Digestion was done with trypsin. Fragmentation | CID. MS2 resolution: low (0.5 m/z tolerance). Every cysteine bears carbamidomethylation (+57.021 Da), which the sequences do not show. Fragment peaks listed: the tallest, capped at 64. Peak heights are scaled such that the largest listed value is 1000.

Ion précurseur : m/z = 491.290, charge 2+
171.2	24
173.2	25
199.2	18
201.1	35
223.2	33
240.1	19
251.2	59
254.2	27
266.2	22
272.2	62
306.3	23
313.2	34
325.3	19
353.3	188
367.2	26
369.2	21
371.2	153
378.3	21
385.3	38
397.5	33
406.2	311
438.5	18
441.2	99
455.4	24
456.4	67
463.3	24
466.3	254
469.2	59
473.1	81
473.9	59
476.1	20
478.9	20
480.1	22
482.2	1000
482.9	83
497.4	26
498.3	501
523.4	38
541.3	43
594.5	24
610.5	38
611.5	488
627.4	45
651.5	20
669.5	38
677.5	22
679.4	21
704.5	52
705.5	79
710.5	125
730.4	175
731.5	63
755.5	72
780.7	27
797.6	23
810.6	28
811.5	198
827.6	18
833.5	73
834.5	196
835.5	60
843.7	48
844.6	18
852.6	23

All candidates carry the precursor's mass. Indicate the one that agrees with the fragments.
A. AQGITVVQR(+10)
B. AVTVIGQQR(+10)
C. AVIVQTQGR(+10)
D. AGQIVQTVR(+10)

B fits best. Ion matches (b and y): 5 for A, 15 for B, 5 for C and 5 for D.

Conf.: confident, 99%
Assigned peaks:
* 482.2 = parent-H2O^2
* 498.3 = y4
* 611.5 = y5
* 406.2 = y7^2
* 466.3 = b5-H2O
* 811.5 = y7
* 353.3 = b4-H2O
* 371.2 = b4
* 710.5 = y6
* 441.2 = y3
* 272.2 = b3
* 541.3 = b6
* 669.5 = b7
* 523.4 = b6-H2O
* 313.2 = y2
* 254.2 = b3-H2O
* 171.2 = b2
* 594.5 = y5-NH3
* 797.6 = b8
* 306.3 = y5^2
* 651.5 = b7-H2O